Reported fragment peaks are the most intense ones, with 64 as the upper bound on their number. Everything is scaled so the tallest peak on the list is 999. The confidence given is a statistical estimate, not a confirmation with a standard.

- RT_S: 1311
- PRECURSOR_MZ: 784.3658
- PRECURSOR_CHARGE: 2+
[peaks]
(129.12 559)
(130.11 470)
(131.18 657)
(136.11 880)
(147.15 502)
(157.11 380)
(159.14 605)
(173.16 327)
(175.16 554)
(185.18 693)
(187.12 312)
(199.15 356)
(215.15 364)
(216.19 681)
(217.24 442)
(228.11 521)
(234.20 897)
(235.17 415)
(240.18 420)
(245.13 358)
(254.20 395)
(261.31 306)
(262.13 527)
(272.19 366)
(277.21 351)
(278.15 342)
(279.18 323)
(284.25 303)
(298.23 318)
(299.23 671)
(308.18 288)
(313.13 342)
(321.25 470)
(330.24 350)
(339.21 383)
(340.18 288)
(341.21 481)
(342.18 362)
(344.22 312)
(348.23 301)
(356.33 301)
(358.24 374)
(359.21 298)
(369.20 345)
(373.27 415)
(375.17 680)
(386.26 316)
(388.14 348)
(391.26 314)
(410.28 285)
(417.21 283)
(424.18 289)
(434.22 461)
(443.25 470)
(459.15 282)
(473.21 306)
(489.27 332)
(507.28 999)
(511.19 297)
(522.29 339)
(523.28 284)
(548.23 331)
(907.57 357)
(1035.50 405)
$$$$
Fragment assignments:
y1	147.15
y2	234.20
y3	321.25
y4	434.22
y5	548.23
y9	1035.50
b2	159.14
b3	272.19
b4	386.26
y1-H2O	129.12
y4-NH3	417.21
b3-H2O	254.20
b4-NH3	369.20
a2	131.18
Candidate: SAINFEQDDNLSSK - 99%
PTMs: none
Calculated monoisotopic mass: 1566.7162 Da
Mass error: +0.6 ppm
Intensity explained: 24%
Cleavages seen: 9 of 13
Protein's organism: Apis mellifera
Neutral mass: 1566.717 Da
Order not fixed by the main ion series: S1-A2, E6-D9

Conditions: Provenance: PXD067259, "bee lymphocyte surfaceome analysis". Source species: Apis mellifera. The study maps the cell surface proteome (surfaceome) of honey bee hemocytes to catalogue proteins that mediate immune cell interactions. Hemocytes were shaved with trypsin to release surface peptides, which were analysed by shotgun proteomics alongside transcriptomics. Experimental condition: material: hemocytes; extract: cell-surface tryptic shaving peptides. The proteins had been digested by trypsin. Data were collected with HCD fragmentation on Orbitrap Exploris 240. Fragment tolerance: 0.5 m/z.